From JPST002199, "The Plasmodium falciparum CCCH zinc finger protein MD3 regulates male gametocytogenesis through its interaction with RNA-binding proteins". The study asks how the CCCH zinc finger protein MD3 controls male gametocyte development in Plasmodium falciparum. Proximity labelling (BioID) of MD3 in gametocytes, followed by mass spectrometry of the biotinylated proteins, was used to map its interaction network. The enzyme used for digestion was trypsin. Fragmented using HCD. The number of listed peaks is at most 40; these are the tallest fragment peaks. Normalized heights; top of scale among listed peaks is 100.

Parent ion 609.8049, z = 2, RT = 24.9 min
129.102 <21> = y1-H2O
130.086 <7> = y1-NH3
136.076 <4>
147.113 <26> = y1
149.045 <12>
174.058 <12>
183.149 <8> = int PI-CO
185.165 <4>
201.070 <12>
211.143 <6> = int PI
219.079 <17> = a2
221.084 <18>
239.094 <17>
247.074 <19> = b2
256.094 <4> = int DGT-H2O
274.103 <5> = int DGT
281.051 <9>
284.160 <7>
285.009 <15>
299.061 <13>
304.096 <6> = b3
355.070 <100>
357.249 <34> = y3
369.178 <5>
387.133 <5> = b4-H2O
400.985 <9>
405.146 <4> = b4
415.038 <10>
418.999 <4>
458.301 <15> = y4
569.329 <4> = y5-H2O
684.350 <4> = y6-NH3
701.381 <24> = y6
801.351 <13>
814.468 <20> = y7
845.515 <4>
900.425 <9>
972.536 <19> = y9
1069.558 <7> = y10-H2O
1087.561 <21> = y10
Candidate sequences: {"MDGTLNETPIK": "likely", "MDGTLNETPLK": "unlikely"}
The I/L forms fit the peaks equally well.